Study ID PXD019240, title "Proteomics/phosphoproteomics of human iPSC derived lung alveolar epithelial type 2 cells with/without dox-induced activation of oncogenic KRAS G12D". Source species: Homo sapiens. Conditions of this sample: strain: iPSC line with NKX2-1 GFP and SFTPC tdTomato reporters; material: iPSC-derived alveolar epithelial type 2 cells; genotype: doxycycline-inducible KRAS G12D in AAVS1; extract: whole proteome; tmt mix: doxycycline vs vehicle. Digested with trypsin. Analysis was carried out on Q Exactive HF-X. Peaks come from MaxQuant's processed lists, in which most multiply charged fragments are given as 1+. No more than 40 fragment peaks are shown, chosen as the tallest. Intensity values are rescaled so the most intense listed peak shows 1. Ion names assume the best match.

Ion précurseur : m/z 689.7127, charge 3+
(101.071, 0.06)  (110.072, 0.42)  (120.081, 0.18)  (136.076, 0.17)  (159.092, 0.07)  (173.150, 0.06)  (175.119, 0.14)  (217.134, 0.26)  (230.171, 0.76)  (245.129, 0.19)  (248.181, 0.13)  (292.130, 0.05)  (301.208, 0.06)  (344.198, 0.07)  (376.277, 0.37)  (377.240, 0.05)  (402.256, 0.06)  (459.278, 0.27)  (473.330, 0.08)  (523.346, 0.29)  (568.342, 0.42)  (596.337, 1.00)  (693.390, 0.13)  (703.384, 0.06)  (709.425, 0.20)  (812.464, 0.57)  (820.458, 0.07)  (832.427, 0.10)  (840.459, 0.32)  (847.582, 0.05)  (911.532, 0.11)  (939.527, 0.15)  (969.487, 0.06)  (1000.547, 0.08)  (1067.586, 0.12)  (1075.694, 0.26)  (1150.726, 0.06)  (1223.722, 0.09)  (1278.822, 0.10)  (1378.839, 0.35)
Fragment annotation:
101.071	Q immonium
110.072	H immonium
120.081	F immonium
136.076	Y immonium
159.092	W immonium
217.134	int PF-CO
230.171	tag ion
245.129	int PF
292.130	int QY
301.208	b1
344.198	int PFV
376.277	y1
402.256	b2
459.278	b3
523.346	y2
568.342	a4
596.337	b4
693.390	b5
709.425	y3
812.464	a6
820.458	y4-NH3
840.459	b6
911.532	a7
939.527	b7
1000.547	y5
1067.586	b8
Candidate sequences:
1. [+229.1629]-ATGHPFVQYQWFK[+229.1629] | firm, 99%
Modified residues: a TMT 6/10/11-plex tag on the N-terminus and a TMT 6/10/11-plex tag on K13
Molecular formula: C95[13C]8H145N21[15N]2O22
Theoretical neutral mass: 2066.1144 Da
Precursor error: +0.9 ppm
Explained intensity: 80%
Protein: Mucosa-associated lymphoid tissue lymphoma translocation protein 1 (MALT1, Q9UDY8)
Location: 150-162
Protein's organism: Homo sapiens
Residues the ladder does not order: Y9-Q10